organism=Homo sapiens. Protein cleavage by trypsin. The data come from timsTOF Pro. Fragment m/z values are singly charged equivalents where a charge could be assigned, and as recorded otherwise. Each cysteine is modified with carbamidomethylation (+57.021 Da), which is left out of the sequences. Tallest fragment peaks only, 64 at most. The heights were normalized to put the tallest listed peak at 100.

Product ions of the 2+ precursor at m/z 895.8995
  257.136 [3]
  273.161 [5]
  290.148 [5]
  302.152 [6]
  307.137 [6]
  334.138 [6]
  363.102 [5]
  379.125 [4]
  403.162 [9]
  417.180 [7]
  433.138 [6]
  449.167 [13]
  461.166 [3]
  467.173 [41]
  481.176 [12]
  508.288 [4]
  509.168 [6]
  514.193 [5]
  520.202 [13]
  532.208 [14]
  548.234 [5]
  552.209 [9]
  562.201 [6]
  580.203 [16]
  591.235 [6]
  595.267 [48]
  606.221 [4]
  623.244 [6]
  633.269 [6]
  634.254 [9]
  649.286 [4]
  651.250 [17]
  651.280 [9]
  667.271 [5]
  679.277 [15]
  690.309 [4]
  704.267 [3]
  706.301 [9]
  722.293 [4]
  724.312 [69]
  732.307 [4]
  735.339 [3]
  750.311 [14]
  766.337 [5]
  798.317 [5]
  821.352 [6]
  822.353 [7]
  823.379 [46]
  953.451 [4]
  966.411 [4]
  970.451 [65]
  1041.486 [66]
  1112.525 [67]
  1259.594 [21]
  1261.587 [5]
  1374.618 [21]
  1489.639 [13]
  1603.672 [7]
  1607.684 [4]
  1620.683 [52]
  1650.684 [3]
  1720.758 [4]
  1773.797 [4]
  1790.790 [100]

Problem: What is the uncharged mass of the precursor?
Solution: The calculation (m/z − 1.00728) × 2 returns 1789.784 Da.

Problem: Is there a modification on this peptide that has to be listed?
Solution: No modification to report.

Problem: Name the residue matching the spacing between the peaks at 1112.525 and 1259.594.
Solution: The observed gap, 147.069, agrees with the residue mass of phenylalanine (F), 147.068.

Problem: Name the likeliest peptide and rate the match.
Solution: AVMDDFAAFVEKCCK (firm, 99%)

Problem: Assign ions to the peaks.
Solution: 290.15 internal FAA, 302.15 b3, 334.14 internal DFA, 417.18 b4, 449.17 y3-H2O, 467.17 y3, 509.17 internal MDDF, 514.19 b5-H2O, 532.21 b5, 595.27 y4, 651.28 a6, 679.28 b6, 706.30 y5-H2O, 724.31 y5, 732.31 b7-H2O, 750.31 b7, 821.35 b8, 823.38 y6, 970.45 y7, 1041.49 y8, 1112.53 y9, 1259.59 y10, 1374.62 y11, 1489.64 y12, 1603.67 y13-NH3, 1620.68 y13, 1790.79 prec

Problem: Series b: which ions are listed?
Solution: b3, b4, b5, b6, b7 and b8.

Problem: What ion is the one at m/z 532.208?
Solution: m/z: 532.208 | Ion: b5 | Description: the first 5 residues (AVMDD), charge 1+

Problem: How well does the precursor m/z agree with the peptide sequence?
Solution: Calculated m/z: 895.8992; error: +0.4 ppm.

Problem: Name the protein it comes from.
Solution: Albumin (ALB, P02768), residues 570 to 584.